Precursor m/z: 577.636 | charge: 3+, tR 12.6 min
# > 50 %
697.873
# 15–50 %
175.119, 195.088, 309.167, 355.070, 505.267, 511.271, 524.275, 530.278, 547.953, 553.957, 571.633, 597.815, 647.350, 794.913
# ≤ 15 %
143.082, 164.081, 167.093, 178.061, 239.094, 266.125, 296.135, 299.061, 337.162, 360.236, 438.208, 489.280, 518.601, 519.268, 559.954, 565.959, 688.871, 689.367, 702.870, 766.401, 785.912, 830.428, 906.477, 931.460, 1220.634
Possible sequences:
1) AAGHTVFVTSRDEGKR - 99%
Elemental formula: C73H119N25O24 | Theoretical neutral mass: 1729.8860 Da | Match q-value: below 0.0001 | Protein: Zinc-containing alcohol dehydrogenase (FRAAL5983, Q0RD65) | Location: 181-196 | Species: Frankia alni | Measured neutral mass: 1729.886 Da
Ions assigned: 143.082 [b2], 167.093 [int(GH-28)], 175.119 [y1], 195.088 [int(GH)], 266.125 [int(AGH)], 296.135 [int(GHT)], 309.167 [a4], 337.162 [b4], 360.236 [y3], 438.208 [b5], 489.280 [y4], 511.271 [y13^3], 519.268 [b6-18], 524.275 [y9^2], 530.278 [y14^3], 553.957 [y15^3], 571.633 [p-18^3], 597.815 [y10^2], 647.350 [y11^2], 688.871 [y12-18^2], 689.367 [y12-18^2 isotope], 697.873 [y12^2], 766.401 [y13^2], 785.912 [y14-18^2], 794.913 [y14^2], 830.428 [y15^2], 931.460 [y8-17]

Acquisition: The sample comes from Frankia alni ACN14a. Proteins briefly run into SDS-PAGE, excised as a single band, trypsin-digested; peptides analysed by nanoLC-MS/MS on a Q Exactive HF. Conditions of this sample: strain: ACN14a. Cleaved with trypsin.